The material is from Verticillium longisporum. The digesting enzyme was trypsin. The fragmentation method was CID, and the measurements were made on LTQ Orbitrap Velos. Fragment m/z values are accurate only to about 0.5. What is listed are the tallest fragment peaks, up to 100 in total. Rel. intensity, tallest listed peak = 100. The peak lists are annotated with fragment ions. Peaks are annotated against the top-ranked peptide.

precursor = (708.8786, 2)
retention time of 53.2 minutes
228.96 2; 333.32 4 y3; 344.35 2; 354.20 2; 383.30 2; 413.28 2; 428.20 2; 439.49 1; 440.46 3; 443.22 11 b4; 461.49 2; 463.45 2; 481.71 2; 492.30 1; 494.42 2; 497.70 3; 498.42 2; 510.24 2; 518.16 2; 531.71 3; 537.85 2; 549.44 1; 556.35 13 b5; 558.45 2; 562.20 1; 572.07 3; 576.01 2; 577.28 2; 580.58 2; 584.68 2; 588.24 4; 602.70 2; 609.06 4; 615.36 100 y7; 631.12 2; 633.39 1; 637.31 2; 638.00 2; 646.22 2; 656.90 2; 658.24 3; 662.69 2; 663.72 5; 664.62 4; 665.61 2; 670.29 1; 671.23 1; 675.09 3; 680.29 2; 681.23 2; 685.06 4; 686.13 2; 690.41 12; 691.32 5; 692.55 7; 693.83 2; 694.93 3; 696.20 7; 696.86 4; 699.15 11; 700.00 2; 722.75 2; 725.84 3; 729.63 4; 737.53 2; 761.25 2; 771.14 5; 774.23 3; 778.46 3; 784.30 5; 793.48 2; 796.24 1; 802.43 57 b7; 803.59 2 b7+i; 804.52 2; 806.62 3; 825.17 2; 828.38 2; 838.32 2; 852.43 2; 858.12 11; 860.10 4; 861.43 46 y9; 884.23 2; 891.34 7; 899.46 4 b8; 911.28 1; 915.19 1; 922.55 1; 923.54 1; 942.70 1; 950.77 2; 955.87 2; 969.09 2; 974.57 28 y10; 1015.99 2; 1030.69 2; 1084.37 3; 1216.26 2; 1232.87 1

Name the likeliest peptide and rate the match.
DLDVLFVPGGAGTR
Confidence in the match: 99%

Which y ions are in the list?
y3, y7, y9 and y10.

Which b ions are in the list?
b4, b5, b7 and b8.

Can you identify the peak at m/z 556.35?
mz=556.35; ion=b5; description=the first 5 residues (DLDVL), charge 1+